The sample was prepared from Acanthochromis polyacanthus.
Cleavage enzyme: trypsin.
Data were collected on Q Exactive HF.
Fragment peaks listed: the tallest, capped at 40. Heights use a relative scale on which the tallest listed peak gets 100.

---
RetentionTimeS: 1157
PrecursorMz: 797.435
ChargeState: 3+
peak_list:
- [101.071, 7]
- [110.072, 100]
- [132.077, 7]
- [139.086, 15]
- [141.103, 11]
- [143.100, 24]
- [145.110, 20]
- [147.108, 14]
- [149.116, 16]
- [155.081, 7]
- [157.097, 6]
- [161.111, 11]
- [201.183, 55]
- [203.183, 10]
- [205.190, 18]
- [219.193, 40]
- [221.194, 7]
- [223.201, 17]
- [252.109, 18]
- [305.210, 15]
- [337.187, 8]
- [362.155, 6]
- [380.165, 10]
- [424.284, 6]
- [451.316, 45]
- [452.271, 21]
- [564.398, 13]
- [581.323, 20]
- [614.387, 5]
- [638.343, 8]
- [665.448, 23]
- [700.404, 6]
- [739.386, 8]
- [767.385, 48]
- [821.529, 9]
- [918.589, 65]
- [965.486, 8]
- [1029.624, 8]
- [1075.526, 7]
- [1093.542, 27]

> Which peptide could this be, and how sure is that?
(itraq8)-FEGEPTQHNQPGVTLK(itraq8)
Reliability: 99%

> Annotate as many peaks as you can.
101.071 immonium Q, 110.072 immonium H, 155.081 internal PG, 157.097 internal GV, 252.109 internal HN, 305.210 whole tag, 380.165 internal QHN, 424.284 a(1), 451.316 y(1), 564.398 y(2), 581.323 b(2), 638.343 b(3), 665.448 y(3), 739.386 a(4), 767.385 b(4), 821.529 y(5), 918.589 y(6), 965.486 b(6), 1029.624 y(7)-17, 1075.526 b(7)-18, 1093.542 b(7)

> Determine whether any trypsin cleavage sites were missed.
No.

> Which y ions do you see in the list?
y1, y2, y3, y5 and y6.